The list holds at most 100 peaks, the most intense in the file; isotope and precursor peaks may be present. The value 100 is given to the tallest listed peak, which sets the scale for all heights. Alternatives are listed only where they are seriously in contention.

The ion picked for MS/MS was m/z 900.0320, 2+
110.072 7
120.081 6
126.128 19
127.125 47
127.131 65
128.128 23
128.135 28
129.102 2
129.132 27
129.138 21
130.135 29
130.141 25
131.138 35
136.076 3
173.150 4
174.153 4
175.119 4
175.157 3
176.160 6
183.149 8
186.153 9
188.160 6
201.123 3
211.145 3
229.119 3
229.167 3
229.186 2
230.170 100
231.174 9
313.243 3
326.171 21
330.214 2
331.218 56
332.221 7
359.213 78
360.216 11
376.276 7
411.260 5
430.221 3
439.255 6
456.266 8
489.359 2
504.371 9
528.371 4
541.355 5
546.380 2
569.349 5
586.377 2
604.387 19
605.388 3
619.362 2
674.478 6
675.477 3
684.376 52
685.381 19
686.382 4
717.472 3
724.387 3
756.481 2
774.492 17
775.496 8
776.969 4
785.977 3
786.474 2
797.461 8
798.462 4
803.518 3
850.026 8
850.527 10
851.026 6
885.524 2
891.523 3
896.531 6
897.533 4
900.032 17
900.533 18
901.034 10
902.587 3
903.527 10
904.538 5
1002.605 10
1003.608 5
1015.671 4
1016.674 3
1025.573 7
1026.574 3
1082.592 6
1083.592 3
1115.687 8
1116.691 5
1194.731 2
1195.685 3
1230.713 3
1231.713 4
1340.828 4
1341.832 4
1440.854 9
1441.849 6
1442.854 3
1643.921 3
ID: [+229.1629]-EPIDIVEGIK[+100.0160]K[+229.1629], probability 0.90
PTMs: a TMT 6/10/11-plex tag on the N-terminus, succinylation on K10 and a TMT 6/10/11-plex tag on K11
Error: +0.0 ppm
Bonds covered: 10 of 10
Protein: Succinate--CoA ligase [ADP-forming] subunit beta, mitochondrial (Sucla2, Q9Z2I9)
Position in protein: 206-216
Observed mass: 1798.049 Da
Ion assignments: y1 at 376.276; y2 at 604.387; y3 at 717.472; y4 at 774.492; y5 at 903.527; y6 at 1002.605; y7 at 1115.687; y8 at 1230.713; y10 at 1440.854; b1 at 359.213; b2 at 456.266; b3 at 569.349; b4 at 684.376; b5 at 797.461; b6 at 896.531; b7 at 1025.573; b8 at 1082.592; b9 at 1195.685; y2-H2O at 586.377; y4-H2O at 756.481; y5-H2O at 885.524; a1 at 331.218; a3 at 541.355; precursor-NH3++ at 891.523; precursor++ at 900.032; PI-CO internal at 183.149; ID-CO internal at 201.123; PI internal at 211.145; ID internal at 229.119; PID internal at 326.171; PIDI internal at 439.255; whole tag at 230.170; reporter at 126.128; reporter at 127.125; reporter at 127.131; reporter at 128.128; reporter at 128.135; reporter at 129.132; reporter at 129.138; reporter at 130.135; reporter at 130.141; reporter at 131.138; whole tag isotope at 231.174; a1 isotope at 332.221; b1 isotope at 360.216; y2 isotope at 605.388; b4 isotope at 685.381; b4 2nd isotope at 686.382; y4 isotope at 775.496; b5 isotope at 798.462; b6 isotope at 897.533; precursor++ isotope at 900.533; precursor++ 2nd isotope at 901.034; y5 isotope at 904.538; y6 isotope at 1003.608; b7 isotope at 1026.574; b8 isotope at 1083.592; y7 isotope at 1116.691; y8 isotope at 1231.713; y10 isotope at 1441.849; y10 2nd isotope at 1442.854

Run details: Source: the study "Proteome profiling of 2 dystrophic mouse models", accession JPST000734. This one is from Mus musculus. Recorded for this sample: strain: C57BL/6 background; material: tibialis anterior muscle; health: mixed: healthy and Duchenne muscular dystrophy models; time: 80 weeks of age; multiplexed genotypes: wild type, mdx, mdx52 (3 mice each); fraction: IEF fraction 21. Proteins were cut into peptides with trypsin. Fragment spectra were generated by HCD and measured on Q Exactive.